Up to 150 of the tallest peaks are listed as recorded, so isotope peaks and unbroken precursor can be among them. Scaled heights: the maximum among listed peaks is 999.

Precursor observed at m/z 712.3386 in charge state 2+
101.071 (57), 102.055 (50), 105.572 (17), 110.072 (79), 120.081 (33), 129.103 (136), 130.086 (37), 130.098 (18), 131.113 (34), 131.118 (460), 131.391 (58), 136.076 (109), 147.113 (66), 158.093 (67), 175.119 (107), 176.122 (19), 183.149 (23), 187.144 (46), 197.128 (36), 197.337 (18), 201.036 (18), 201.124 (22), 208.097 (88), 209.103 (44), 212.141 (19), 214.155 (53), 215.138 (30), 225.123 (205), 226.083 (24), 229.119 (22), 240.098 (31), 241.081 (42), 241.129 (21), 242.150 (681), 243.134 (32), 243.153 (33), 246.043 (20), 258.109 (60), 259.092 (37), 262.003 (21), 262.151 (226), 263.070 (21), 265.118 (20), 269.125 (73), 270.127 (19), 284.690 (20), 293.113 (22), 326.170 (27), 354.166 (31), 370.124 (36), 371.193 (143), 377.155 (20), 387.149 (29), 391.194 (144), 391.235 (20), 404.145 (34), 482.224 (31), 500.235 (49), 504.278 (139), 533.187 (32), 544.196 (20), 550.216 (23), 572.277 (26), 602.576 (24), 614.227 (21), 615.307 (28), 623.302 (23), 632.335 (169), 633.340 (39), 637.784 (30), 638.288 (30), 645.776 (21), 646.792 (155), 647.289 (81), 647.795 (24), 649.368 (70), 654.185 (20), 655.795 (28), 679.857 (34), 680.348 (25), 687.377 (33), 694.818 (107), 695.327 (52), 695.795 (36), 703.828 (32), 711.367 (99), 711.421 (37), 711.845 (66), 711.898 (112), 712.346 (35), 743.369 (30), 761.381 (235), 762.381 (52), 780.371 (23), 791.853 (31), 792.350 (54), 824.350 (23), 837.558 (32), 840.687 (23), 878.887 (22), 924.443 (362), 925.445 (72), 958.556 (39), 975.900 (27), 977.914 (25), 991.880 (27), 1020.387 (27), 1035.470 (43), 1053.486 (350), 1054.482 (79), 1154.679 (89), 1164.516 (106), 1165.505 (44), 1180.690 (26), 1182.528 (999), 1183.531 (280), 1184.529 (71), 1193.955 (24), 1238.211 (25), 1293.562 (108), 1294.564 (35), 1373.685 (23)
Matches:
1. LQEEYEQLESR, probability 99%
Elemental formula: C60H94N16O24
Precursor error: -0.0 ppm
Bond coverage: 10 of 10
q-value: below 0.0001
Protein's organism: Drosophila melanogaster
Residues whose order the peaks leave open: none
Peak identities: 1182.53 [y9], 242.15 [b2], 924.44 [y7], 1053.49 [y8], 1183.53 [y9 13C], 761.38 [y6], 262.15 [y2], 225.12 [b2-NH3], 632.34 [y5], 646.79 [y10-H2O++], 391.19 [y3], 371.19 [b3], 504.28 [y4], 136.08 [imm Y], 1293.56 [y10-NH3], 175.12 [y1], 1164.52 [y9-H2O], 647.29 [y10-H2O++ 13C], 1054.48 [y8 13C], 925.45 [y7 13C], 1184.53 [y9 13C2], 158.09 [y1-NH3], 258.11 [internal QE], 101.07 [imm Q], 214.16 [a2], 762.38 [y6 13C], 102.06 [imm E], 500.24 [b4], 1165.51 [y9-NH3], 1035.47 [y8-H2O], 241.08 [internal EE-H2O], 633.34 [y5 13C], 259.09 [internal EE], 1294.56 [y10-NH3 13C], 243.15 [b2 13C], 243.13 [internal LE], 703.83 [precursor-NH3++], 240.10 [internal QE-H2O], 482.22 [b4-H2O], 354.17 [b3-NH3], 743.37 [y6-H2O], 215.14 [internal LE-CO], 387.15 [internal QEE], 655.80 [y10++], 615.31 [y5-NH3], 647.80 [y10-H2O++ 13C2], 550.22 [internal QEEY], 293.11 [internal EY], 265.12 [internal EY-CO], 176.12 [y1 13C]

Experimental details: This one is from Drosophila melanogaster. Experimental condition: strain: S2R+; material: cells; genotype: control knockdown (lacZ dsRNA). Peptides were generated by digestion with trypsin. The instrument in this experiment was Q Exactive Plus; ions were fragmented by HCD.